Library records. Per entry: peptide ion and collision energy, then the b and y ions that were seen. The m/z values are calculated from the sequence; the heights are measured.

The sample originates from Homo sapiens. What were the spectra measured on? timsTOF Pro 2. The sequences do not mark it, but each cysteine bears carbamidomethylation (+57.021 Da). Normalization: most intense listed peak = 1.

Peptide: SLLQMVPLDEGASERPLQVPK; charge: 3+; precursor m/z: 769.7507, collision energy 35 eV
201.123,0.273 b2+
314.207,0.213 b3+
442.266,0.103 b4+
527.306,0.280 y9++
573.307,0.224 b5+
591.336,0.203 y11++
655.857,0.183 y12++
672.375,0.360 b6+
681.429,0.098 y6+
769.912,0.297 y14++
818.439,1.000 y15++
837.531,0.228 y7+
862.438,0.224 b16++
867.973,0.392 y16++
933.493,0.208 y17++
997.522,0.219 y18++
997.539,0.172 b9+
1054.064,0.253 y19++

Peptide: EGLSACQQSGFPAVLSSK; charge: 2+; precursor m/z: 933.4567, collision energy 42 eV
321.177,1.000 y3+
434.261,0.584 y4+
458.225,0.740 b5+
533.329,0.779 y5+
604.366,0.669 y6+
618.255,0.890 b6+
701.419,0.682 y7+
746.314,0.182 b7+
848.488,0.941 y8+
874.372,0.578 b8+
905.509,0.500 y9+
961.404,0.714 b9+
992.541,0.474 y10+
1018.426,0.422 b10+
1120.600,0.734 y11+
1165.494,0.876 b11+
1248.658,0.344 y12+
1333.584,0.461 b13+
1432.653,0.656 b14+

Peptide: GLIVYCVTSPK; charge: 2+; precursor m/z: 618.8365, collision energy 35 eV
284.197,0.308 b3+
331.198,0.385 y3+
383.265,0.672 b4+
432.245,0.418 y4+
531.314,0.331 y5+
691.344,0.559 y6+
854.408,0.639 y7+
953.476,1.000 y8+
1066.560,0.258 y9+
1090.560,0.291 b10+

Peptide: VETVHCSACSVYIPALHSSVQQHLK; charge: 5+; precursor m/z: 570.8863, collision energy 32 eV
229.118,0.216 b2+
407.182,0.462 b7++
420.240,0.235 y7++
442.700,0.520 b8++
522.716,0.327 b9++
525.314,0.348 y4+
532.286,0.557 y9++
588.828,0.362 y10++
624.346,0.665 y11++
653.373,0.309 y5+
672.873,0.507 y12++
726.324,0.206 b6+
729.415,0.166 y13++
752.441,0.280 y6+
810.946,0.404 y14++
813.356,0.248 b7+
884.393,0.216 b8+
926.505,1.000 y8+
962.956,0.100 b17++
1063.564,0.172 y9+
1131.456,0.153 b10+
1230.524,0.311 b11+
1344.738,0.100 y12+
1393.588,0.201 b12+

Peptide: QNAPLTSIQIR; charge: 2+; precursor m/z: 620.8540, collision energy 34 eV
288.203,0.701 y2+
529.346,0.870 y4+
616.378,0.714 y5+
717.425,0.526 y6+
927.562,0.714 y8+
998.599,1.000 y9+
1112.642,0.273 y10+

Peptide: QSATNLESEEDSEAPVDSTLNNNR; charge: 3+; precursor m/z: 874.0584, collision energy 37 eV
403.205,0.431 y3+
517.248,0.414 y4+
565.283,1.000 y10++
600.802,0.580 y11++
615.310,0.530 b6+
630.332,0.513 y5+
665.323,0.699 y12++
731.379,0.445 y6+
744.352,0.456 b7+
818.411,0.372 y7+
831.384,0.217 b8+
933.438,0.299 y8+
960.427,0.217 b9+
1032.507,0.425 y9+
1089.469,0.352 b10+
1116.996,0.439 y20++
1129.560,0.420 y10+
1200.597,0.149 y11+
1204.496,0.206 b11+
1291.528,0.206 b12+
1329.639,0.197 y12+
1491.608,0.296 b14+
1687.729,0.225 b16+

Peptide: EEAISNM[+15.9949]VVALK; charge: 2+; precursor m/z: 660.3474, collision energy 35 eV
259.092,0.216 b2+
260.197,0.162 y2+
330.130,0.289 b3+
331.234,0.475 y3+
430.302,0.317 y4+
443.214,0.134 b4+
529.371,0.121 y5+
530.246,0.086 b5+
644.289,0.047 b6+
676.406,0.110 y6+
790.449,0.427 y7+
791.324,0.038 b7+
877.481,1.000 y8+
890.392,0.075 b8+
989.461,0.060 b9+
990.565,0.136 y9+
1060.498,0.030 b10+
1061.602,0.131 y10+
1173.582,0.042 b11+
1190.645,0.020 y11+

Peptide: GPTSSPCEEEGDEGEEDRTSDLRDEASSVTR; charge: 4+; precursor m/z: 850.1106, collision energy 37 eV
256.129,0.187 b3+
343.161,0.354 b4+
430.193,0.329 b5+
510.757,0.109 y9++
527.246,0.106 b6+
549.299,0.201 y5+
567.299,1.000 y10++
620.336,0.107 y6+
668.329,0.177 y12++
687.277,0.144 b7+
749.379,0.150 y7+
796.903,0.202 y14++
816.319,0.238 b8+
854.416,0.128 y15++
864.406,0.202 y8+
945.362,0.188 b9+
1075.409,0.015 b20++
1076.491,0.143 y19++
1132.922,0.094 b21++
1227.037,0.078 y22++

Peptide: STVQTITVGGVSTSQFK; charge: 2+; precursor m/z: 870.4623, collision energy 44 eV
288.155,0.524 b3+
294.181,0.268 y2+
416.214,0.442 b4+
422.240,0.290 y3+
509.272,0.194 y4+
517.262,1.000 b5+
610.320,0.225 y5+
630.346,0.231 b6+
697.352,0.375 y6+
731.393,0.276 b7+
796.420,0.262 y7+
853.441,0.696 y8+
910.463,0.535 y9+
1009.531,0.335 y10+
1110.579,0.510 y11+
1223.663,0.155 y12+
1324.711,0.251 y13+

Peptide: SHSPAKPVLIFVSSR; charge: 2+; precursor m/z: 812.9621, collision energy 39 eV
225.098,0.574 b2+
312.130,0.583 b3+
448.251,0.662 y4+
595.320,0.949 y5+
608.315,0.306 b6+
708.404,0.495 y6+
804.436,1.000 b8+
821.488,0.250 y7+
1017.609,0.690 y9+
1313.794,0.444 y12+